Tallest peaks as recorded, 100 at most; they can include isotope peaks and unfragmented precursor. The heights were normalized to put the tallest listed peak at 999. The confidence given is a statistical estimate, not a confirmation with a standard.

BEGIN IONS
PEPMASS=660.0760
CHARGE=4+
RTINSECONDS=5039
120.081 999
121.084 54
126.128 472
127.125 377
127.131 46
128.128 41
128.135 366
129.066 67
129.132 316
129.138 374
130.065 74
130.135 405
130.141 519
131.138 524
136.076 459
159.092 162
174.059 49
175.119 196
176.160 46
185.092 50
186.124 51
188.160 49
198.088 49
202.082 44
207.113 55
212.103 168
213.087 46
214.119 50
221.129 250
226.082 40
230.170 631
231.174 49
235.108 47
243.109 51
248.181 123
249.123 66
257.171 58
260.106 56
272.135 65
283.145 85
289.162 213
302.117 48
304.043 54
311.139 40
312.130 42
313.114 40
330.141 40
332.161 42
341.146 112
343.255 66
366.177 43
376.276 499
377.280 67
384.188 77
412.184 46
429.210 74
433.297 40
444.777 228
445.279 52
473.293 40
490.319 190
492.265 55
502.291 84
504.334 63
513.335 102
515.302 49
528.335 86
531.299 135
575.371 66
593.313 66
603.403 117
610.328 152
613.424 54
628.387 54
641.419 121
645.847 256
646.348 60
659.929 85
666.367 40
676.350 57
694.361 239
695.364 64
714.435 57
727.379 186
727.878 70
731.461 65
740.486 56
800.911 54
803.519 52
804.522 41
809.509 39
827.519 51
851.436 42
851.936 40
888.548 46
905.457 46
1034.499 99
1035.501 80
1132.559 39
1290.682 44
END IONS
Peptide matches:
  AGSNVMQTFTFYASEDK(tmt)LENR, 99%
Modified residues: a TMT 6/10/11-plex tag on K17
Elemental formula: C112[13C]4H178N29[15N]O38S
Calculated mass: 2636.2744 Da
Intensity explained: 61%
Order not fixed by the main ion series: A1-N4, M6-F9, S14-E15, K17-E19
Fragment matches: 120.081 = Imm-F; 121.084 = Imm-F isotope; 126.128 = reporter; 127.125 = reporter; 127.131 = reporter; 128.128 = reporter; 128.135 = reporter; 129.132 = reporter; 129.138 = reporter; 130.135 = reporter; 130.141 = reporter; 131.138 = reporter; 136.076 = Imm-Y; 175.119 = y1+; 198.088 = b3-H2O+; 230.170 = intact tag; 231.174 = intact tag isotope; 272.135 = y2-NH3+; 289.162 = y2+; 312.130 = b4-H2O+; 313.114 = b4-NH3+; 330.141 = b4+; 412.184 = b5-NH3+; 429.210 = b5+; 444.777 = y5++; 445.279 = y5++ isotope; 502.291 = y6++; 610.328 = y8++; 645.847 = y9++; 646.348 = y9++ isotope; 714.435 = K(tmt)LEN internal; 727.379 = y10++; 727.878 = y10++ isotope; 800.911 = y11++; 851.436 = y12++; 851.936 = y12++ isotope; 888.548 = y5+; 1290.682 = y9+

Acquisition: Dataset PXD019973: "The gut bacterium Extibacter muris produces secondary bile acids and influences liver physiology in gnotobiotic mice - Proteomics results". Source species: Mus musculus. Experimental condition: material: liver. The protein sample was treated with trypsin for digestion. MS instrument: Q Exactive HF.